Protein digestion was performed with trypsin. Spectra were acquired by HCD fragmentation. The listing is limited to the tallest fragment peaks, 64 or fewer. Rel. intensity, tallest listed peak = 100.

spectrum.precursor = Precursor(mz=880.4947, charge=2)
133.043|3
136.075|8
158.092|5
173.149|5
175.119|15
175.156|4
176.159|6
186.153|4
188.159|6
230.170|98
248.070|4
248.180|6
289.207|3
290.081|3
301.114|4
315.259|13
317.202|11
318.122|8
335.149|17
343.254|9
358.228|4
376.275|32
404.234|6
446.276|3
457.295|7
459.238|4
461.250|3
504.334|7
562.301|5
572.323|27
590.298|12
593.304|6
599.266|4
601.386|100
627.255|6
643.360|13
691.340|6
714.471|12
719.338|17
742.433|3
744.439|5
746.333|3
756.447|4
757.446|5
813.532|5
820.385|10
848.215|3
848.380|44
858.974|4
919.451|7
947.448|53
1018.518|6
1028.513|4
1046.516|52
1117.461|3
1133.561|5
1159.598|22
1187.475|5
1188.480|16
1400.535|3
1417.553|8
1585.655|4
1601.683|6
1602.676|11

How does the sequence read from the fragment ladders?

From precursor m/z 880.4947 and charge 2+, the neutral mass comes to 1758.975 Da.

y ladder from the C-terminus, baseline water + proton = 19.018:
y1 376.275: +357.257 = K(+229.16)
y2 504.334: +128.059 = Q
y3 601.386: +97.052 = P
y4 714.471: +113.085 = L/I
y5 813.532: +99.061 = V
Last y ion to MH+: 946.45 = a stretch that the mass alone does not identify

b series from the N-terminal end, starting value H+ (1.007):
b1 317.202: +316.195 = S with the terminal +229.16
b2 404.234: +87.032 = S
b3 461.250: +57.016 = G
b4 590.298: +129.048 = E
b5 719.338: +129.040 = E
b6 848.380: +129.042 = E
b7 947.448: +99.068 = V
b8 1046.516: +99.068 = V
b9 1159.598: +113.082 = L/I
From the last b ion to the whole peptide (MH+ - H2O): 582.37 = a stretch that the mass alone does not identify

matched_peptide = [TMT6plex]-SSGEEEVVIPQK[TMT6plex]; calculated_mass = 1758.977 Da. The mass differences alone cannot distinguish L from I.

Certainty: very high
Fragment matches: tag ion = 230.17 | a1 = 289.21 | b1 = 317.20 | y1 = 376.28 | b2 = 404.23 | b3 = 461.25 | y2 = 504.33 | a4 = 562.30 | b4 = 590.30 | y3 = 601.39 | a5 = 691.34 | y4 = 714.47 | b5 = 719.34 | y5 = 813.53 | a6 = 820.39 | b6 = 848.38 | a7 = 919.45 | b7 = 947.45 | a8 = 1018.52 | b8-H2O = 1028.51 | b8 = 1046.52 | b9 = 1159.60